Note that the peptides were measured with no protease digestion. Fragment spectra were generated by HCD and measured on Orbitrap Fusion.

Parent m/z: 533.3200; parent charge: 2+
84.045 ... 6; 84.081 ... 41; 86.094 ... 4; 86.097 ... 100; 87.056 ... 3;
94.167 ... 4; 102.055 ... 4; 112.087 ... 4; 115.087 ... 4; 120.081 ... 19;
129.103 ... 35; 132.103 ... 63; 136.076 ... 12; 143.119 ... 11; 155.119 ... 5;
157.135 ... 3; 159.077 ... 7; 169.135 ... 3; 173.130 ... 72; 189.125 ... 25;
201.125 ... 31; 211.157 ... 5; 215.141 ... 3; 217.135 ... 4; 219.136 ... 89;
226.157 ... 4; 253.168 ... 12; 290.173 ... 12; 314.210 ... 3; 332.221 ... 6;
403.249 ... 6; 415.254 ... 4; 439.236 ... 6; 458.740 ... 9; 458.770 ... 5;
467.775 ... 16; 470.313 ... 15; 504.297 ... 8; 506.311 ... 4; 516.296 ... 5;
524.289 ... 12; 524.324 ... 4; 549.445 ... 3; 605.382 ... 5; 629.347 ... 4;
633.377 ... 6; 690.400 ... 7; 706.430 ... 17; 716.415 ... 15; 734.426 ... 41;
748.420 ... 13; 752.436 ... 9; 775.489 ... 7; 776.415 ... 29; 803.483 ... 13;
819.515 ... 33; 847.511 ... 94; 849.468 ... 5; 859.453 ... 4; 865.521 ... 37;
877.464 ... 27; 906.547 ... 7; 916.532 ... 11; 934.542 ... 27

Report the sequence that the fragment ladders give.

Since the precursor at m/z 533.3200 has charge 2+, its neutral mass is 1064.625 Da.

Start at 19.018 (water plus a proton) and follow the y series from the C-terminus:
y1 132.103: +113.085 = L/I
y2 219.136: +87.033 = S
y3 332.221: +113.085 = L/I
y? 752.436: +420.215 = a stretch that the mass alone does not identify
y? 865.521: +113.085 = L/I
Beyond the last y ion, up to the whole peptide (MH+): 200.11 = a mass that would fit L/I + S, or T + V

b ladder, read from the N-terminal end, beginning with a proton (1.007):
b2 201.125: +200.118 = a mass that would fit L/I + S, or T + V
b3 314.210: +113.085 = L/I
b4 470.313: +156.103 = R
b5 633.377: +163.064 = Y
b6 734.426: +101.049 = T
b7 847.511: +113.085 = L/I
b8 934.542: +87.031 = S
Taking water and the last b ion from MH+ leaves 113.08 = L/I

What the steps support is (200.118 Da)LRYTLSL; they leave the rest open. Each L may be isoleucine.

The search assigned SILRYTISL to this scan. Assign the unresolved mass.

200.118: SI, 200.116 by calculation
The whole peptide comes to 1064.623 Da, against 1064.625 measured.

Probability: 99%
Identified fragments: 86.097 (Imm-L/I) | 847.511 (b7+) | 219.136 (y2+) | 173.130 (a2+) | 132.103 (y1+) | 734.426 (b6+) | 865.521 (y7+) | 819.515 (a7+) | 201.125 (b2+) | 934.542 (b8+) | 706.430 (a6+) | 467.775 (b8++) | 470.313 (b4+) | 716.415 (b6-H2O+) | 136.076 (Imm-Y) | 916.532 (b8-H2O+) | 752.436 (y6+) | 906.547 (a8+) | 633.377 (b5+) | 332.221 (y3+) | 458.770 (b8-H2O++) | 605.382 (a5+) | 415.254 (y4-H2O+) | 112.087 (Imm-R-NH3) | 215.141 (int. TI) | 314.210 (b3+)